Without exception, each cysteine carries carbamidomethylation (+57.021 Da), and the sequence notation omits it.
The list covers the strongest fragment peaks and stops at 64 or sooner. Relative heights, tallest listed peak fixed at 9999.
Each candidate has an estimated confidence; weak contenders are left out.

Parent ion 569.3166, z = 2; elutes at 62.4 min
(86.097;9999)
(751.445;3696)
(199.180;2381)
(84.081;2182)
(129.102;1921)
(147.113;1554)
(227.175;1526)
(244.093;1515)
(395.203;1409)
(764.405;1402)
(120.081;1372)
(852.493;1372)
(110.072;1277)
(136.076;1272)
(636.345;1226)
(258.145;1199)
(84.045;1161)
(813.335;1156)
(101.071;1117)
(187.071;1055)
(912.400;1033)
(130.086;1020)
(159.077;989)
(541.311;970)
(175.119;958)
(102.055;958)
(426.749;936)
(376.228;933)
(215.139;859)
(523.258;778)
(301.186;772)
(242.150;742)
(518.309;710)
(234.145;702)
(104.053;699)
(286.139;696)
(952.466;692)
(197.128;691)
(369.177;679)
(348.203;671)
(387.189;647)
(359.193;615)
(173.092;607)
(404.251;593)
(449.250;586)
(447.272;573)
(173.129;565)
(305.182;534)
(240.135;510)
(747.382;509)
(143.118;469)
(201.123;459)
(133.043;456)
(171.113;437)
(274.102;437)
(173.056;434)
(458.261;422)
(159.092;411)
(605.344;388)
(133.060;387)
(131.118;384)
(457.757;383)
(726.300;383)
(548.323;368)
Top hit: N(deam)GITPLHVASK (98%)
Chemical formula: C50H84N14O16
Calculated monoisotopic mass: 1136.6190 Da
Mass error: -0.3 ppm
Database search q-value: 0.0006
Protein's organism: Mus musculus
Order taken from the database: N1-G2, P5-L6
Peak annotations: 147.113 = y_1 | 234.145 = y_2 | 305.182 = y_3 | 404.251 = y_4 | 541.311 = y_5 | 751.445 = y_7 | 376.228 = y_7 2+ | 852.493 = y_8 | 426.749 = y_8 2+ | 173.056 = b_2 | 286.139 = b_3 | 387.189 = b_4 | 129.102 = y_1-H2O | 130.086 = y_1-NH3 | 369.177 = b_4-H2O | 258.145 = a_3 | 359.193 = a_4 | 143.118 = internal GI-CO | 159.077 = internal AS | 171.113 = internal GI | 197.128 = internal IT-H2O | 215.139 = internal IT | 348.203 = internal PLH | 395.203 = internal HVAS | 447.272 = internal PLHV | 449.250 = internal TPLH | 518.309 = internal PLHVA | 605.344 = internal PLHVAS | 84.081 = immonium K-NH3 | 86.097 = immonium L/I | 110.072 = immonium H

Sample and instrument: Taxon: Mus musculus. Recorded for this sample: genotype: wild type. The proteins were cleaved with trypsin. Instrument: Q Exactive Plus; fragmentation: HCD.